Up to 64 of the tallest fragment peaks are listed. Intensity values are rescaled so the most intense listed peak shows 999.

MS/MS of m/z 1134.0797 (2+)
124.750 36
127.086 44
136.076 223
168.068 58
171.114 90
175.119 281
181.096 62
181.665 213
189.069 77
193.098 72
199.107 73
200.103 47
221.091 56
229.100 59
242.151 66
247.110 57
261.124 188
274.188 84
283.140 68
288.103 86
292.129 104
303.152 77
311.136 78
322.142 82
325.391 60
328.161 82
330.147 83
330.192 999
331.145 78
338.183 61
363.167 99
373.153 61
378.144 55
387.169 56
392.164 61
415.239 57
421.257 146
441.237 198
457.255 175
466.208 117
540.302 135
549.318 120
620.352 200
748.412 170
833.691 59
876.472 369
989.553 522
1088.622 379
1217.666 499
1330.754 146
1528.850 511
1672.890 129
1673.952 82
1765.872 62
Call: AAMGYTGSPTIEVLQQAQFVR
Reliability: firm
Other contenders: none close
Elemental formula: C100H159N27O31S
Error: +1.4 ppm
Explained intensity: 61%
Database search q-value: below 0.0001
Protein: Inosine-5'-monophosphate dehydrogenase (guaB, P9WKI7)
Protein positions: 483-503
Peaks accounted for: y1 +R = 175.119 | y2 +V = 274.188 | y3 +F = 421.257 | y4 +Q = 549.318 | y5 +A = 620.352 | y6 +Q = 748.412 | y7 +Q = 876.472 | y8 +L = 989.553 | y9 +V = 1088.622 | y10 +E = 1217.666 | y11 +I = 1330.754 | y13 +PT = 1528.850 | y15 +GS = 1672.890 | b4 = 331.145 | internal PT-CO = 171.114 | internal PT-H2O = 181.096 | internal MG = 189.069 | internal GY-CO = 193.098 | internal PT = 199.107 | internal QA = 200.103 | internal GY = 221.091 | internal LQ = 242.151 | internal GYT = 322.142 | internal QQA = 328.161 | internal PTIE = 441.237 | internal PTIEV = 540.302 | imm(Y) = 136.076

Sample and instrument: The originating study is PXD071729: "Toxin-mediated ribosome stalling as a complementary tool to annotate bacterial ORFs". Material from Mycobacterium tuberculosis H37Rv was analysed. Protease used: trypsin. The experiment used Orbitrap Eclipse as its mass spectrometer.